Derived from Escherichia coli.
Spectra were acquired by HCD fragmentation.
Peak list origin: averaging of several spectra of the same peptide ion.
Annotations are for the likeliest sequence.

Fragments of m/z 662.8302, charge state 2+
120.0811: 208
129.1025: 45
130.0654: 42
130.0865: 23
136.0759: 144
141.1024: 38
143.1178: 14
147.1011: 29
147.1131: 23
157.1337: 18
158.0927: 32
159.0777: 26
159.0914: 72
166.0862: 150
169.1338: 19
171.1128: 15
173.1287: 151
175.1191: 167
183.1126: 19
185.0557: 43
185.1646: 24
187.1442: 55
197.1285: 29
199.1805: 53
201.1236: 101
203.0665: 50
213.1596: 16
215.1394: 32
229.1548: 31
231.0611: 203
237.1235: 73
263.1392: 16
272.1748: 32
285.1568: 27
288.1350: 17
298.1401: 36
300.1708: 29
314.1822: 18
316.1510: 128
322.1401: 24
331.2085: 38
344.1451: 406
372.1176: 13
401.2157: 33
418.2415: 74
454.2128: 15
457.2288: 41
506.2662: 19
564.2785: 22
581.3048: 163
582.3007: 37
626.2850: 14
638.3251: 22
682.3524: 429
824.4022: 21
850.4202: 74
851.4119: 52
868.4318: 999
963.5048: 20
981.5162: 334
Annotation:
868.4318 → y7
682.3524 → y6
344.1451 → b3
981.5162 → y8
231.0611 → b2
175.1191 → y1
581.3048 → y5
136.0759 → imm Y
316.1510 → a3
850.4202 → y7-H2O
418.2415 → y4
159.0914 → imm W
851.4119 → y7-NH3
203.0665 → a2
457.2288 → b4
331.2085 → y3
582.3007 → y5 13C
401.2157 → y4-NH3
272.1748 → internal-IW-CO
158.0927 → y1-NH3
300.1708 → internal-IW
564.2785 → y5-NH3
963.5048 → y8-H2O
314.1822 → y3-NH3
288.1350 → internal-WT
Shortlist:
1. DDIIWTYSGVR (99%)
Modified residues: none
Molecular formula: C60H89N15O19
Theoretical neutral mass: 1323.6459 Da
Order not fixed by the main ion series: G9-V10